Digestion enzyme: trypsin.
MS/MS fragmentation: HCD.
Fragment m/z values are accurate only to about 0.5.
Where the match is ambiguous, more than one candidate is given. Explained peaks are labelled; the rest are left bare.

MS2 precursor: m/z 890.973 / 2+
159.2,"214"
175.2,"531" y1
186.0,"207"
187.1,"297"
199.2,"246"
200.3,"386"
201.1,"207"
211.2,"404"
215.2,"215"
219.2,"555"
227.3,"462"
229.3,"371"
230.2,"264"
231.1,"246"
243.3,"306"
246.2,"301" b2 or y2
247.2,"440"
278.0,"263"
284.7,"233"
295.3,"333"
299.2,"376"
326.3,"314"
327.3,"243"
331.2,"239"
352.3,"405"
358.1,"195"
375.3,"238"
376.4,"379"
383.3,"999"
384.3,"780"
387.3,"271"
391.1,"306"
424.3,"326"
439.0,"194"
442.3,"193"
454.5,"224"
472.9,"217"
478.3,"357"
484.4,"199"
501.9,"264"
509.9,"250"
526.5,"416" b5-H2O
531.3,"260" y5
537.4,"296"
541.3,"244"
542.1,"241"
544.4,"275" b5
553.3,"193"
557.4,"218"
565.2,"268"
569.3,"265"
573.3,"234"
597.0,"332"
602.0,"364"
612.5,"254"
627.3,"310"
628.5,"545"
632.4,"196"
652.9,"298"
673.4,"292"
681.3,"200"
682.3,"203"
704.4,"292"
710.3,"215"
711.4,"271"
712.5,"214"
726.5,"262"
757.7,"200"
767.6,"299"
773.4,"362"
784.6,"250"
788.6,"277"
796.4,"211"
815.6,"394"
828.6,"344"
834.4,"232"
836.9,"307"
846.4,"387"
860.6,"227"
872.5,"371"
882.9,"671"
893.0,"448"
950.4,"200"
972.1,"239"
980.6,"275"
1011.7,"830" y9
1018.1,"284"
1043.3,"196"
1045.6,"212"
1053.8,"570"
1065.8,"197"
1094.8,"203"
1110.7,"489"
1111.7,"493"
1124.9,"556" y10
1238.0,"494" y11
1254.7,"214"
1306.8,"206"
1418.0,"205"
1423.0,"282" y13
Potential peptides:
1. MNLGQILETHLGEVAR: highly likely
Formula: C76H129N23O24S; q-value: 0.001; Stretches of unproven order: M1-L3, G4-Q5, E8-L11, G12-A15